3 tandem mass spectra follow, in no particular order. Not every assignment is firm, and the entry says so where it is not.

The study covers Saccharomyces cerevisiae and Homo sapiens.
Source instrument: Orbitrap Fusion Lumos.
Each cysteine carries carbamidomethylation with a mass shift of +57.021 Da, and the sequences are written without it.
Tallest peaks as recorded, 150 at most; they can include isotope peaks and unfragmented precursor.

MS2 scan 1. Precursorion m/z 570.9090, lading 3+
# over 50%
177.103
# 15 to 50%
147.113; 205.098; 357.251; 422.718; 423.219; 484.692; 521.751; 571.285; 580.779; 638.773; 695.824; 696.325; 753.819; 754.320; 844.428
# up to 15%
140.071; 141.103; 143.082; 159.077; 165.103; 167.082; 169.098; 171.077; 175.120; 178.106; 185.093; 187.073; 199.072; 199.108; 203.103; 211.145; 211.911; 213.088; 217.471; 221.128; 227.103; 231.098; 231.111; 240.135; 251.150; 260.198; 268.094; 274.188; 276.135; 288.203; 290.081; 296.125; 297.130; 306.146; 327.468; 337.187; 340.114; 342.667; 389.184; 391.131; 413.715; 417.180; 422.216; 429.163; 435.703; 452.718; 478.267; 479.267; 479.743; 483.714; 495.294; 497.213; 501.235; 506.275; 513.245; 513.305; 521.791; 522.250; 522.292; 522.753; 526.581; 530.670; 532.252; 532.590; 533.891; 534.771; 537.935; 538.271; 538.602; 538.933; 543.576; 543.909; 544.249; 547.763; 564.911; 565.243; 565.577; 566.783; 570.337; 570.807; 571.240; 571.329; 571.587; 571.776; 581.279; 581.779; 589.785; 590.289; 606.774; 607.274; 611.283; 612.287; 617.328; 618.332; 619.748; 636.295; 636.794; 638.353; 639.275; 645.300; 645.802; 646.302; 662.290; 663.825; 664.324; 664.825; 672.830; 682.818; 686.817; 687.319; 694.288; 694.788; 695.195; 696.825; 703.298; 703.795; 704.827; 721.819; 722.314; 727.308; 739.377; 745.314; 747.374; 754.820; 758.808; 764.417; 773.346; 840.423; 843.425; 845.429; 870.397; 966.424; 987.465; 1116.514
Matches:
1) GFTECEM(ox)TKSS(ph)PLK 70%
2) GFTECEM(ox)TKS(ph)SPLK 25%
Localization is not certain.
Peak labels, assuming the first:
y1	147.113
y2	260.198
y3	357.251
y5	611.283
y6	739.377
y7	840.423
y8	987.465
y9	1116.514
y10^2	638.773
y11^2	703.298
y12^2	753.819
b2	205.098
b3	306.146
y5-98	513.305
y10-98^2	589.785
y10-64^2	606.774
y11-18^2	694.288
y12-98^2	704.827
y12-64^2	721.819
b4-18	417.180
a2	177.103
parent-18^3	564.911
TEC internal	391.131
a2 13C	178.106
parent-18^3 13C	565.243
parent-18^3 13C2	565.577
y10-98^2 13C	590.289
y10-64^2 13C	607.274
y5 13C	612.287
y10^2 13C	639.275
y11-18^2 13C	694.788
y11^2 13C	703.795
y12-64^2 13C	722.314
y12^2 13C	754.320
y12^2 13C2	754.820

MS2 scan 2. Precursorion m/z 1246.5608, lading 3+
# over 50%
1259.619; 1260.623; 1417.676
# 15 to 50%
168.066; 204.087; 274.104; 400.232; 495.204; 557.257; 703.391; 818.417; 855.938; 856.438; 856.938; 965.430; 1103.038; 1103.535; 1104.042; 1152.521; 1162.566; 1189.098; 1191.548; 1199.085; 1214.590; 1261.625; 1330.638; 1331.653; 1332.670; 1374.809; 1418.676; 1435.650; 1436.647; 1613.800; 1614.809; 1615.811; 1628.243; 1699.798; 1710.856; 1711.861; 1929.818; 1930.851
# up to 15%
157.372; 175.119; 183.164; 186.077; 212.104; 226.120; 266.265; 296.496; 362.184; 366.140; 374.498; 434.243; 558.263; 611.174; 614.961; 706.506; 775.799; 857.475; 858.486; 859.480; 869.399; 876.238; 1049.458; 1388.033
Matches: unknown

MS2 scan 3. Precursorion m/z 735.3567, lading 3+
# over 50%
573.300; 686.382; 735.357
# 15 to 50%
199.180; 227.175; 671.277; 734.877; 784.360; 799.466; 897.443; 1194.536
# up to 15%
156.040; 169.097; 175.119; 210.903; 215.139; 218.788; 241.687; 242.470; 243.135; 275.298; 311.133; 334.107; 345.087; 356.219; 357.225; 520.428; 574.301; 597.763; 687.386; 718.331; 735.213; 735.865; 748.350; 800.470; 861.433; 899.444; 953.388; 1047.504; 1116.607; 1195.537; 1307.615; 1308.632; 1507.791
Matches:
1) LLEYDNIEGM(ox)ILLSELS(ph)R 95%
Mods: oxidation on M10 and phosphorylation on S17
Bond coverage: 10 of 17
Peak labels:
y1	175.119
y5	671.277
y6	784.360
y7	897.443
b2	227.175
b3	356.219
b6	748.350
b7	861.433
b9	1047.504
b10	1194.536
b11	1307.615
y3-98	357.225
y5-98	573.300
y6-98	686.382
y7-98	799.466
y10-98	1116.607
a2	199.180
parent^3	735.357
LE-28 internal	215.139
LE internal	243.135
EGM(ox) internal	334.107
y5-98 13C	574.301
y6-98 13C	687.386
y7-98 13C	800.470
b10 13C	1195.537
b11 13C	1308.632